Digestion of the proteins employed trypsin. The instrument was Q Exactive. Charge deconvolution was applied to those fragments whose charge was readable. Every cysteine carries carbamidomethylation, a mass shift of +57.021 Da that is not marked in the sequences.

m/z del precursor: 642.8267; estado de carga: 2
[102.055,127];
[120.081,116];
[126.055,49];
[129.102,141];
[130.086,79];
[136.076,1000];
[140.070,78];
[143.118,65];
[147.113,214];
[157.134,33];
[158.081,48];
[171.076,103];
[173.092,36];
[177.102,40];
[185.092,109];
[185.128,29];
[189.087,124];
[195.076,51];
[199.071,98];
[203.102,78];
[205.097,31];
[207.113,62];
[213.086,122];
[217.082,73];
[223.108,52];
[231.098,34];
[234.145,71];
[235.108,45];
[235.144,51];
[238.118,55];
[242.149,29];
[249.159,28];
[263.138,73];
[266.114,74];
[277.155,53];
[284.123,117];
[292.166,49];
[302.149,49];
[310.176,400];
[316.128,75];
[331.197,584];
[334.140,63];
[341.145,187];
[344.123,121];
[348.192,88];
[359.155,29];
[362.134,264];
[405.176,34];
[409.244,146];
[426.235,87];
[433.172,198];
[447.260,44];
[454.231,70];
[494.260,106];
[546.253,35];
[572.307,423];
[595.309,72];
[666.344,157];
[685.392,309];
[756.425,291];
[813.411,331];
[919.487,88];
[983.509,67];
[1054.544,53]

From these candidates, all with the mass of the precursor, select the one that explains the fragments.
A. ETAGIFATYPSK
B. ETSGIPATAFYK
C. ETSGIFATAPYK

Which one? A, ETAGIFATYPSK. Ion types: b and y; matched: 11 for A, 4 for B and 4 for C.

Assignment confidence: 99%
Peak assignments: 147.11 is y1 +K; 234.15 is y2 +S; 331.20 is y3 +P; 494.26 is y4 +Y; 595.31 is y5 +T; 666.34 is y6 +A; 813.41 is y7 +F; 983.51 is y9 +GI; 1054.54 is y10 +A; 231.10 is b2 +ET; 359.16 is b4 +AG; 129.10 is y1-H2O; 130.09 is y1-NH3; 213.09 is b2-H2O; 284.12 is b3-H2O; 341.15 is b4-H2O; 454.23 is b5-H2O; 102.06 is a1; 203.10 is a2; 173.09 is internal-TA; 185.09 is internal-PS; 242.15 is internal-AGI; 120.08 is immonium F; 136.08 is immonium Y